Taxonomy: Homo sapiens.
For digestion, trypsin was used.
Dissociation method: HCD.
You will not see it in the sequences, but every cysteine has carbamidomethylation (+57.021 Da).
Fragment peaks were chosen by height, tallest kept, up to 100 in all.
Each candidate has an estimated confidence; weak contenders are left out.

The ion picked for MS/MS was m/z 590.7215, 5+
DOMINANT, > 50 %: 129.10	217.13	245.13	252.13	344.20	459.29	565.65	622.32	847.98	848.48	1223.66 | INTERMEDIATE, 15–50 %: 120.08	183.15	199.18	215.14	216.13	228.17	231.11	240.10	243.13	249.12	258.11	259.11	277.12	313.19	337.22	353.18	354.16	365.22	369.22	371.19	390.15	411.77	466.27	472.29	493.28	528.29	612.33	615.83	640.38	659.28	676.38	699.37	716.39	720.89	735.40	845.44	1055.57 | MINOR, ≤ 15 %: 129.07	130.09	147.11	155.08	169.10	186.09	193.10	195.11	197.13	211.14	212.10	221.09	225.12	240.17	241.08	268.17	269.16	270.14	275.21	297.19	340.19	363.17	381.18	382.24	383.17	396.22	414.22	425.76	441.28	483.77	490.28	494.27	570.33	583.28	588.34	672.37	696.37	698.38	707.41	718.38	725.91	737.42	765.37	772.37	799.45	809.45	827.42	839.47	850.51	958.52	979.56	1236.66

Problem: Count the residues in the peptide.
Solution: Its length is 26 residues.

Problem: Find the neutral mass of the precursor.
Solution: In daltons, 2948.571, from (m/z − 1.00728) × 5.

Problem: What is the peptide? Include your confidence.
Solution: EFMPPGLQELIPFVKPAPIEQEPSKK
Assignment confidence: high

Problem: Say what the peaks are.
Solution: imm. F at 120.08; y1-H2O at 129.10; y1-NH3 at 130.09; y1 at 147.11; a2 at 249.12; internal PPG at 252.13; b2-H2O at 259.11; internal PGL at 268.17; y2 at 275.21; b2 at 277.12; internal KPA at 297.19; internal PSK at 313.19; internal PIE at 340.19; internal PFV at 344.20; internal LQE-H2O at 353.18; internal PPGL at 365.22; internal LQE at 371.19; internal MPPG at 383.17; b3-H2O at 390.15; internal PGLQ at 396.22; y7-H2O²⁺ at 414.22; y4-H2O at 441.28; y4 at 459.29; internal PFVK at 472.29; internal PPGLQ at 493.28; y9²⁺ at 528.29; y15³⁺ at 565.65; y5-H2O at 570.33; y5 at 588.34; y11²⁺ at 612.33; internal PPGLQE at 622.32; internal PFVKPA at 640.38; b6 at 659.28; y12²⁺ at 676.38; y6-H2O at 698.38; y6-NH3 at 699.37; y6 at 716.39; y13²⁺ at 725.91; b7 at 772.37; y14²⁺ at 799.45; y7-H2O at 827.42; y15-NH3²⁺ at 839.47; y7 at 845.44; y15²⁺ at 847.98; y15²⁺+i at 848.48; y8 at 958.52; y9 at 1055.57; y11 at 1223.66